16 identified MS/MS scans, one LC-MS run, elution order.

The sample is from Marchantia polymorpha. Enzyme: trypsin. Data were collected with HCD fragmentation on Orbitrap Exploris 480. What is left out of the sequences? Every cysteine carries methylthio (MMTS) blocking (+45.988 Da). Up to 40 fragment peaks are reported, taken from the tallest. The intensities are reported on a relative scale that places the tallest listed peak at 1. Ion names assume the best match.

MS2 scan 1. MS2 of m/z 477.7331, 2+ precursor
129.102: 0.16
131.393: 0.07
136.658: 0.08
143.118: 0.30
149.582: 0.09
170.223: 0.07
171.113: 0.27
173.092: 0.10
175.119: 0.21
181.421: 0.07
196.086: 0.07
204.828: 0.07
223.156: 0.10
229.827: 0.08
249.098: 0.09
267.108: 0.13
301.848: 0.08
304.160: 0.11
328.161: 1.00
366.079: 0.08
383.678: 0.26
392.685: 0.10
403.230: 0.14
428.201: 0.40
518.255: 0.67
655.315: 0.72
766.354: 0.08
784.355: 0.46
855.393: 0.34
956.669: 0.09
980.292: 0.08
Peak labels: 175.119 = y1 | 304.160 = y2 | 403.230 = y3 | 518.255 = y4 | 655.315 = y5 | 328.161 = y5 2+ | 784.355 = y6 | 392.685 = y6 2+ | 855.393 = y7 | 428.201 = y7 2+ | 171.113 = b2 | 766.354 = y6-H2O | 383.678 = y6-H2O 2+ | 143.118 = a2 | 249.098 = int. EH-H2O | 267.108 = int. EH
Sequences that fit:
#1 VAEHDVER (near certain, 99%)
Theoretical neutral mass: 953.4567 Da

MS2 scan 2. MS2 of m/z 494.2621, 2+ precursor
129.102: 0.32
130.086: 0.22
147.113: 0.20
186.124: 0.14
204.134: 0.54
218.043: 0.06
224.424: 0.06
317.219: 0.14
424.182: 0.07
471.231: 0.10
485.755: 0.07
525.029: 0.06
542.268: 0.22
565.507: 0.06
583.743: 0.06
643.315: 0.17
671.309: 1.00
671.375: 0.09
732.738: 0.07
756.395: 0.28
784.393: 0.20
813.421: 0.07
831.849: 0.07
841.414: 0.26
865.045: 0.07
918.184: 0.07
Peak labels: 147.113 = y1 | 204.134 = y2 | 317.219 = y3 | 471.231 = b5 | 542.268 = b6 | 671.309 = b7 | 784.393 = b8 | 841.414 = b9 | 129.102 = y1-H2O | 130.086 = y1-NH3 | 186.124 = y2-H2O | 756.395 = y8-H2O | 643.315 = a7 | 813.421 = a9 | 485.755 = precursor-NH3 2+
Sequences that fit:
#1 RGAGEAELGK (very likely, 90%)
Theoretical neutral mass: 986.5145 Da

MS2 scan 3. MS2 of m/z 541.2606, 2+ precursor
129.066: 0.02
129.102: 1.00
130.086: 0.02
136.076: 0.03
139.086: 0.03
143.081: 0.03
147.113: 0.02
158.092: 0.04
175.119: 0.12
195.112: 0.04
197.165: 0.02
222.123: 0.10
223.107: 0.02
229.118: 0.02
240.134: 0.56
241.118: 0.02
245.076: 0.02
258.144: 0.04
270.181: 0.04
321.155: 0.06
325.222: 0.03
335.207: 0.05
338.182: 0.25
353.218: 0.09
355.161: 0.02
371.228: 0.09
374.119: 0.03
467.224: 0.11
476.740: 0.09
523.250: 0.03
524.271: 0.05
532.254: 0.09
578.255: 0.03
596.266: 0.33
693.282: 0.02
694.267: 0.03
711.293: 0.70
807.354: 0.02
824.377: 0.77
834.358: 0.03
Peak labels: 175.119 = y1 | 338.182 = y2 | 467.224 = y3 | 596.266 = y4 | 711.293 = y5 | 824.377 = y6 | 476.740 = y7 2+ | 258.144 = b2 | 371.228 = b3 | 158.092 = y1-NH3 | 321.155 = y2-NH3 | 578.255 = y4-H2O | 693.282 = y5-H2O | 694.267 = y5-NH3 | 807.354 = y6-NH3 | 240.134 = b2-H2O | 241.118 = b2-NH3 | 353.218 = b3-H2O | 532.254 = precursor-H2O 2+ | 229.118 = int. ID | 245.076 = int. DE | 374.119 = int. DEE | 136.076 = immonium Y
Sequences that fit:
#1 EKIDEEYR (near certain, 99%)
Theoretical neutral mass: 1080.5088 Da

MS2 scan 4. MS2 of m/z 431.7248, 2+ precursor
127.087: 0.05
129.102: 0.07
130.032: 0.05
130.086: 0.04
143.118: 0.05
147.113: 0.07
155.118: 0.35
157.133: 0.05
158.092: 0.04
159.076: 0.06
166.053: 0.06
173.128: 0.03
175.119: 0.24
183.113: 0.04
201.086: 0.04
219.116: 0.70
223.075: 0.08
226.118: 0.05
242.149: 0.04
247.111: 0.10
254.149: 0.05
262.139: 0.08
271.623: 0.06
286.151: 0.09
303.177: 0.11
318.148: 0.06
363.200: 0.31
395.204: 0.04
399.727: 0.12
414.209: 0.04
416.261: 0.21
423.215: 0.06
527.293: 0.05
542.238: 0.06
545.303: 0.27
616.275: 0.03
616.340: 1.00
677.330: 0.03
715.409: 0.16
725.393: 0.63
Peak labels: 175.119 = y1 | 303.177 = y2 | 416.261 = y3 | 545.303 = y4 | 616.340 = y5 | 715.409 = y6 | 247.111 = b2 | 318.148 = b3 | 158.092 = y1-NH3 | 286.151 = y2-NH3 | 527.293 = y4-H2O | 183.113 = b2-CH4SO | 254.149 = b3-CH4SO | 219.116 = a2 | 399.727 = precursor-CH4SO 2+ | 423.215 = precursor-NH3 2+ | 201.086 = int. AE | 242.149 = int. LQ
Sequences that fit:
#1 M(+15.99)VAELQR (very likely, 90%)
#2 M(+15.99)VAEIQR (long shot, 10%)
The I/L forms fit the peaks equally well.
Theoretical neutral mass: 861.4378 Da

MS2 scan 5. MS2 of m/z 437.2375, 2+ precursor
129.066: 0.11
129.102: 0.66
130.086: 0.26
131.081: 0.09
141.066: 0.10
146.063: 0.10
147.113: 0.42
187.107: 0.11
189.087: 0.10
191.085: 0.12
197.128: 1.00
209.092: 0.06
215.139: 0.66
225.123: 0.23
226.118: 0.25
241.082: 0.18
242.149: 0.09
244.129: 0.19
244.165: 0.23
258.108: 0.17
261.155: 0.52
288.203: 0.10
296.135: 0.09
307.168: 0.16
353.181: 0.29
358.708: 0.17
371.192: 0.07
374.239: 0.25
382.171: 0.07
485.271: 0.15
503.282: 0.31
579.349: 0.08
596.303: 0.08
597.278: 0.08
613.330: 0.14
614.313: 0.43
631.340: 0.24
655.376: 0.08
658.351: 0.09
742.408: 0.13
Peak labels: 147.113 = y1 | 261.155 = y2 | 374.239 = y3 | 503.282 = y4 | 631.340 = y5 | 371.192 = b3 | 129.102 = y1-H2O | 130.086 = y1-NH3 | 244.129 = y2-NH3 | 485.271 = y4-H2O | 614.313 = y5-NH3 | 307.168 = y5-H2O 2+ | 225.123 = b2-H2O | 353.181 = b3-H2O | 215.139 = a2 | 242.149 = int. LQ | 258.108 = int. QE
Sequences that fit:
#1 ELQELNK (near certain, 99%)
Theoretical neutral mass: 872.4603 Da

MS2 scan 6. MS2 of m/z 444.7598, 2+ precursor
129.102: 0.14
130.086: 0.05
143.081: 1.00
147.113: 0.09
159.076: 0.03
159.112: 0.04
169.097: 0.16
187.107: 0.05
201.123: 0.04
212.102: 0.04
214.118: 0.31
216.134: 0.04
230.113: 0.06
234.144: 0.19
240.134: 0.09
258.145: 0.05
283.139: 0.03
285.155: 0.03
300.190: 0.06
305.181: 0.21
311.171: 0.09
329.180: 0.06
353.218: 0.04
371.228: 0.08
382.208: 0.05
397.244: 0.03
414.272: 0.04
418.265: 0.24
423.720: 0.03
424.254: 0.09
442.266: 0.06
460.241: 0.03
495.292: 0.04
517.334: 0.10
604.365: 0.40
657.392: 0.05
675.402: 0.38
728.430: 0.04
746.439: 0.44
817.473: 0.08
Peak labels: 147.113 = y1 | 234.144 = y2 | 305.181 = y3 | 418.265 = y4 | 517.334 = y5 | 604.365 = y6 | 675.402 = y7 | 746.439 = y8 | 817.473 = y9 | 143.081 = b2 | 214.118 = b3 | 285.155 = b4 | 129.102 = y1-H2O | 130.086 = y1-NH3 | 216.134 = y2-H2O | 657.392 = y7-H2O | 728.430 = y8-H2O | 159.076 = int. AS | 159.112 = int. SV-CO | 169.097 = int. SV-H2O | 187.107 = int. SV | 212.102 = int. AAS-H2O | 230.113 = int. AAS | 240.134 = int. ASV-H2O | 258.145 = int. ASV | 300.190 = int. SVL | 329.180 = int. AASV | 371.228 = int. ASVL
Sequences that fit:
#1 AAAASVLASK (near certain, 99%)
Theoretical neutral mass: 887.5076 Da

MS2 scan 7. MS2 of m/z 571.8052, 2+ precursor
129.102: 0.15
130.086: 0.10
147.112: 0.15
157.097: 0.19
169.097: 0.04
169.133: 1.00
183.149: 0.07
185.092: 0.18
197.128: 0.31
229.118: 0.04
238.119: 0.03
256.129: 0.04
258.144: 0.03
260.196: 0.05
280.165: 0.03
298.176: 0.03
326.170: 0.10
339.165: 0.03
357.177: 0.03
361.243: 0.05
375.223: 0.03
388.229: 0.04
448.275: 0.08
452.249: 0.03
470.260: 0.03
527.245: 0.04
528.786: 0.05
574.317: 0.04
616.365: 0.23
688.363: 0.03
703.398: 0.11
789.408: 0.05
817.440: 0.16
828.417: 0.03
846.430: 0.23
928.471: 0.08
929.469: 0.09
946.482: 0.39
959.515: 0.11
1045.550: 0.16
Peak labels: 147.112 = y1 | 260.196 = y2 | 361.243 = y3 | 448.275 = y4 | 616.365 = y6 | 703.398 = y7 | 817.440 = y8 | 946.482 = y9 | 1045.550 = y10 | 197.128 = b2 | 326.170 = b3 | 527.245 = b5 | 129.102 = y1-H2O | 130.086 = y1-NH3 | 928.471 = y9-H2O | 169.133 = a2 | 298.176 = a3 | 157.097 = int. SP-CO | 169.097 = int. PA | 185.092 = int. SP | 229.118 = int. VE | 238.119 = int. SPA-H2O | 256.129 = int. SPA | 357.177 = int. PAST | 470.260 = int. PASTL | 929.469 = y9-H2O iso1
Sequences that fit:
#1 PVENSPASTLK (near certain, 99%)
Theoretical neutral mass: 1141.5979 Da

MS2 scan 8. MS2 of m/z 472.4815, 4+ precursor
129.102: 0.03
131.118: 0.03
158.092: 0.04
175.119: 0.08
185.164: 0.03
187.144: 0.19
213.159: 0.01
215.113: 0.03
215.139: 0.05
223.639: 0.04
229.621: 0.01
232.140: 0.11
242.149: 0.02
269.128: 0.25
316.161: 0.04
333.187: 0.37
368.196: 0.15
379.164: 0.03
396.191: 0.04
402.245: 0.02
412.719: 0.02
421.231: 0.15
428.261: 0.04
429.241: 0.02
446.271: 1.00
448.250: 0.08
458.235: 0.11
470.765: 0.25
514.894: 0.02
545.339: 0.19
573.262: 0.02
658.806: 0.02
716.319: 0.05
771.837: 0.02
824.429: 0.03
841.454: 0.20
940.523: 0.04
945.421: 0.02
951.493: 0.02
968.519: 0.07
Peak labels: 175.119 = y1 | 232.140 = y2 | 458.235 = y4 | 229.621 = y4 2+ | 573.262 = y5 | 945.421 = y8 | 658.806 = y12 2+ | 716.319 = y13 2+ | 215.139 = b2 | 158.092 = y1-NH3 | 215.113 = y2-NH3 | 771.837 = y14-NH3 2+ | 187.144 = a2
Sequences that fit:
#1 TLLQDGADKDEKDPEGR (near certain, 99%)
Theoretical neutral mass: 1885.9017 Da

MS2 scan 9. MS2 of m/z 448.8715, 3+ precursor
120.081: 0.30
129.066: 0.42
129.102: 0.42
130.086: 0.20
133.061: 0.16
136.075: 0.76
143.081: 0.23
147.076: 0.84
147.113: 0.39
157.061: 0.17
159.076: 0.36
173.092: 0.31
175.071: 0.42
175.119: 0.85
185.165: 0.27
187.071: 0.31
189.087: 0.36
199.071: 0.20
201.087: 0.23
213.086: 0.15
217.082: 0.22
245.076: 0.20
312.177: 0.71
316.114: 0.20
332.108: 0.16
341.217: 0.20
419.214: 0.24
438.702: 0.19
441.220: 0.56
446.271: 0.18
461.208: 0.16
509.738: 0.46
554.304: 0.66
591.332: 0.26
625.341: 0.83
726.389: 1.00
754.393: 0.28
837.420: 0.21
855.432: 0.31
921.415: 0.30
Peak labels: 175.119 = y1 | 312.177 = y2 | 441.220 = y3 | 554.304 = y4 | 625.341 = y5 | 726.389 = y6 | 855.432 = y7 | 175.071 = b2 | 837.420 = y7-H2O | 419.214 = y7-H2O 2+ | 157.061 = b2-H2O | 147.076 = a2 | 159.076 = int. DA-CO | 173.092 = int. TA | 187.071 = int. DA | 189.087 = int. SE-CO | 199.071 = int. SE-H2O | 201.087 = int. AE | 217.082 = int. SE | 245.076 = int. ED | 316.114 = int. EDA | 332.108 = int. SED
Sequences that fit:
#1 SSEDAETALEHR (near certain, 99%)
Theoretical neutral mass: 1343.5953 Da

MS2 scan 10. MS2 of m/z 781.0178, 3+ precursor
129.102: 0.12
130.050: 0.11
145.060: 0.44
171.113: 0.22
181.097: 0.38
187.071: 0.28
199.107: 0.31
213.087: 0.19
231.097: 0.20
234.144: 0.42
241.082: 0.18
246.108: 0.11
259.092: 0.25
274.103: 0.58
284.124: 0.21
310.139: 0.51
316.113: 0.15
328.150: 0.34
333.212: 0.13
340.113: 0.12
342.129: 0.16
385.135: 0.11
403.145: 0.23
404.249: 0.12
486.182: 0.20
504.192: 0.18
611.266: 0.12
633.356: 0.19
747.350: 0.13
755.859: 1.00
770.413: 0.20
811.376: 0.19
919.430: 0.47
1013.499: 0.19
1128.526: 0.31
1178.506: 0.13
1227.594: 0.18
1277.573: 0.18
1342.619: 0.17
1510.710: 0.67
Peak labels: 234.144 = y2 | 333.212 = y3 | 404.249 = y4 | 633.356 = y6 | 770.413 = y7 | 1013.499 = y9 | 1128.526 = y10 | 1227.594 = y11 | 1342.619 = y12 | 1510.710 = y14 | 755.859 = y14 2+ | 919.430 = y17 2+ | 145.060 = b2 | 274.103 = b3 | 403.145 = b4 | 504.192 = b5 | 129.102 = y1-H2O | 747.350 = y14-NH3 2+ | 811.376 = y15-H2O 2+ | 385.135 = b4-H2O | 486.182 = b5-H2O | 246.108 = a3 | 171.113 = int. AV | 181.097 = int. TP-H2O | 187.071 = int. GE | 199.107 = int. TP | 213.087 = int. ET-H2O | 231.097 = int. ET | 241.082 = int. EE-H2O | 259.092 = int. EE | 284.124 = int. PAD | 310.139 = int. ETP-H2O | 316.113 = int. GEE | 328.150 = int. ETP | 611.266 = int. PTEPAD
Sequences that fit:
#1 SGEETPTEPADVDNEHTQAVSK (near certain, 99%)
Theoretical neutral mass: 2340.0353 Da

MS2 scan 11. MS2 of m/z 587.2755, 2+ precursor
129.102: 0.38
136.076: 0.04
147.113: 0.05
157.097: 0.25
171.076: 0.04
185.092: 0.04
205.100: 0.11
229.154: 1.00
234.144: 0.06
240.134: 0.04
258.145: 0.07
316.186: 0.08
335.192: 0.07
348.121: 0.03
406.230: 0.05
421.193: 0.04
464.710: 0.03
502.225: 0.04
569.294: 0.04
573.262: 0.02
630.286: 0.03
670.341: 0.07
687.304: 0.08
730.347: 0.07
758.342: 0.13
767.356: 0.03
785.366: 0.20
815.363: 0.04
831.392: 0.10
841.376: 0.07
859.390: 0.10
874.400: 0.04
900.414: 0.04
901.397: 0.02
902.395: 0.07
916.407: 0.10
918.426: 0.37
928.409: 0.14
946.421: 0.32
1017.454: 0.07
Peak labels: 147.113 = y1 | 234.144 = y2 | 335.192 = y3 | 406.230 = y4 | 569.294 = y5 | 670.341 = y6 | 785.366 = y7 | 916.407 = y8 | 1017.454 = y9 | 157.097 = b2 | 258.145 = b3 | 767.356 = y7-H2O | 240.134 = b3-H2O | 129.102 = a2 | 348.121 = int. TMD | 136.076 = immonium Y
Sequences that fit:
#1 GVTMDTYATSK (near certain, 99%)
Theoretical neutral mass: 1172.5383 Da

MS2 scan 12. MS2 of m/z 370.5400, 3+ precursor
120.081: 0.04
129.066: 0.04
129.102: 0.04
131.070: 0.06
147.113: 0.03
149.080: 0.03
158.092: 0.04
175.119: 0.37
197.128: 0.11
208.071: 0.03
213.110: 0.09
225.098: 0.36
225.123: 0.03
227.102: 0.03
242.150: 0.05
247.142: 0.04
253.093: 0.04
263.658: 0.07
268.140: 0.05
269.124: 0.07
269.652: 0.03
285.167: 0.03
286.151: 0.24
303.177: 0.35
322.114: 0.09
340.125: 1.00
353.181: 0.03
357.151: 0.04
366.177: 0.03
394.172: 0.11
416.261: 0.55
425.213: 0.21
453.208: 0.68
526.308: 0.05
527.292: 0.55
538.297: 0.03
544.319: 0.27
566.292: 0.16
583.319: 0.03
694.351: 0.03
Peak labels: 175.119 = y1 | 303.177 = y2 | 416.261 = y3 | 544.319 = y4 | 225.098 = b2 | 340.125 = b3 | 453.208 = b4 | 566.292 = b5 | 694.351 = b6 | 158.092 = y1-NH3 | 285.167 = y2-H2O | 286.151 = y2-NH3 | 526.308 = y4-H2O | 527.292 = y4-NH3 | 322.114 = b3-H2O | 425.213 = a4 | 538.297 = a5 | 242.150 = int. LQ | 253.093 = int. HD | 366.177 = int. HDI
Sequences that fit:
#1 SHDILQIQR (near certain, 99%)
Theoretical neutral mass: 1108.5989 Da

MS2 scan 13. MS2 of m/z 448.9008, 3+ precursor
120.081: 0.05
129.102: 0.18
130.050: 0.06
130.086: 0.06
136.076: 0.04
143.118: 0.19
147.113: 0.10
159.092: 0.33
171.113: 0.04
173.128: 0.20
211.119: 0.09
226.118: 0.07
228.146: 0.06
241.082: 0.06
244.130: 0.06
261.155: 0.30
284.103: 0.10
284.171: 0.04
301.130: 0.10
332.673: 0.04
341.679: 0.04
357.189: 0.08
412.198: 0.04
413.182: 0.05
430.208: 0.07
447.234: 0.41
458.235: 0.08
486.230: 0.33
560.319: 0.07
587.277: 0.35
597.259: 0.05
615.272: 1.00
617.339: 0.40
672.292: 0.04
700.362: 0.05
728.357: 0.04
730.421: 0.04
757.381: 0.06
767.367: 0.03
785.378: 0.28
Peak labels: 147.113 = y1 | 261.155 = y2 | 447.234 = y3 | 560.319 = y4 | 617.339 = y5 | 730.421 = y6 | 228.146 = b2 | 357.189 = b3 | 486.230 = b4 | 615.272 = b5 | 728.357 = b6 | 785.378 = b7 | 129.102 = y1-H2O | 130.086 = y1-NH3 | 244.130 = y2-NH3 | 430.208 = y3-NH3 | 211.119 = b2-NH3 | 597.259 = b5-H2O | 767.367 = b7-H2O | 458.235 = a4 | 587.277 = a5 | 700.362 = a6 | 757.381 = a7 | 143.118 = int. LG-CO | 171.113 = int. LG | 301.130 = int. WN | 159.092 = immonium W
Sequences that fit:
#1 AREEELGIWNK (near certain, 99%)
Theoretical neutral mass: 1343.6834 Da

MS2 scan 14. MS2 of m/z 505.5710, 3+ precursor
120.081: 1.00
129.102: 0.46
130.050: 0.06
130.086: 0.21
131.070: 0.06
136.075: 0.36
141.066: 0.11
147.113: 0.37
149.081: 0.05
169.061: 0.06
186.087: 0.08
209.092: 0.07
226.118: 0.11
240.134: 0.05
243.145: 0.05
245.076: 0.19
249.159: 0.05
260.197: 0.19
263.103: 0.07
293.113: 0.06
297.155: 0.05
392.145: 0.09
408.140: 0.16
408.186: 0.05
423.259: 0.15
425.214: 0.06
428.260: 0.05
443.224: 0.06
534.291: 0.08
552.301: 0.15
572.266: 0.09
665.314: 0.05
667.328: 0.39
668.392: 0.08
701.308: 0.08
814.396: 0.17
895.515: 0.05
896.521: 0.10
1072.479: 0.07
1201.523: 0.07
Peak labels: 147.113 = y1 | 260.197 = y2 | 423.259 = y3 | 552.301 = y4 | 667.328 = y5 | 814.396 = y6 | 1072.479 = y8 | 1201.523 = y9 | 665.314 = y10 2+ | 186.087 = b2 | 443.224 = b4 | 572.266 = b5 | 701.308 = b6 | 129.102 = y1-H2O | 130.086 = y1-NH3 | 534.291 = y4-H2O | 169.061 = b2-NH3 | 297.155 = b3-NH3 | 149.081 = b3-NH3 2+ | 425.214 = b4-H2O | 243.145 = int. NK | 245.076 = int. DE | 263.103 = int. FD | 293.113 = int. EY | 392.145 = int. EFD | 408.140 = int. DEY | 120.081 = immonium F | 136.075 = immonium Y
Sequences that fit:
#1 ANKEEEFDEYIK (near certain, 99%)
Theoretical neutral mass: 1513.6937 Da

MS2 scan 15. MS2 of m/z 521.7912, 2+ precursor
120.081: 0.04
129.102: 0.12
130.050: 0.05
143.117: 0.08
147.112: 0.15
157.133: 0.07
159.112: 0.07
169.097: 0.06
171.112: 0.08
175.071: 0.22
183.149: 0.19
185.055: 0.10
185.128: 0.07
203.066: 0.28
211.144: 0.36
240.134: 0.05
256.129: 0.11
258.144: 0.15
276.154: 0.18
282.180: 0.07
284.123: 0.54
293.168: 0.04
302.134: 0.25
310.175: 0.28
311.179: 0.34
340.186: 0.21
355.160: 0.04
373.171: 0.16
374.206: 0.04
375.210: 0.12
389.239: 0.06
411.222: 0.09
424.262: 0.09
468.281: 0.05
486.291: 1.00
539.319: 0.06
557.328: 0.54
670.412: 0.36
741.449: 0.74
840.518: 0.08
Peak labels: 147.112 = y1 | 276.154 = y2 | 389.239 = y3 | 486.291 = y4 | 557.328 = y5 | 670.412 = y6 | 741.449 = y7 | 840.518 = y8 | 203.066 = b2 | 302.134 = b3 | 373.171 = b4 | 129.102 = y1-H2O | 258.144 = y2-H2O | 468.281 = y4-H2O | 539.319 = y5-H2O | 185.055 = b2-H2O | 284.123 = b3-H2O | 355.160 = b4-H2O | 175.071 = a2 | 143.117 = int. VA-CO | 157.133 = int. AI-CO | 169.097 = int. AP | 171.112 = int. VA | 183.149 = int. PL-CO | 185.128 = int. AI | 211.144 = int. PL | 282.180 = int. IAP | 340.186 = int. PLE | 411.222 = int. APLE
Sequences that fit:
#1 DSVAIAPLEK (near certain, 99%)
Theoretical neutral mass: 1041.5706 Da

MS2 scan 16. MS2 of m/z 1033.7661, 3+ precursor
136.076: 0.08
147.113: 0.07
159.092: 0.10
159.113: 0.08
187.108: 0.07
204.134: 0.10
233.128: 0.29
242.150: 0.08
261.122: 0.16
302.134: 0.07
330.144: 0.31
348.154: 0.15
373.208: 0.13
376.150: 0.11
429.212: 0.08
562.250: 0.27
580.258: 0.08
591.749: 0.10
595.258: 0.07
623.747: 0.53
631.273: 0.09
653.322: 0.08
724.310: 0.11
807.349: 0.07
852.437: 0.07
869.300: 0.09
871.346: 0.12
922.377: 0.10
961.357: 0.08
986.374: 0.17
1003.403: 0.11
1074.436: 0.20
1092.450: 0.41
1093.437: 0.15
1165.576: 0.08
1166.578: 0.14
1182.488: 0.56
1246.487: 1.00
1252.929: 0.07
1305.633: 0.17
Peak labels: 147.113 = y1 | 204.134 = y2 | 580.258 = y6 | 724.310 = y8 | 871.346 = y9 | 986.374 = y10 | 1246.487 = y12 | 623.747 = y12 2+ | 242.150 = b2 | 1092.450 = b10 | 187.108 = y2-NH3 | 562.250 = y6-H2O | 807.349 = y9-CH4SO | 922.377 = y10-CH4SO | 1182.488 = y12-CH4SO | 591.749 = y12-CH4SO 2+ | 1003.403 = b9-H2O | 1074.436 = b10-H2O | 233.128 = int. PY-CO | 261.122 = int. PY | 302.134 = int. ETA | 330.144 = int. PYS-H2O | 348.154 = int. PYS | 376.150 = int. PYD | 136.076 = immonium Y
Sequences that fit:
#1 IQADM(+15.99)TDETAPYSVDSLPYDM(+15.99)GSSDSSGK (very likely, 90%)
Theoretical neutral mass: 3098.2856 Da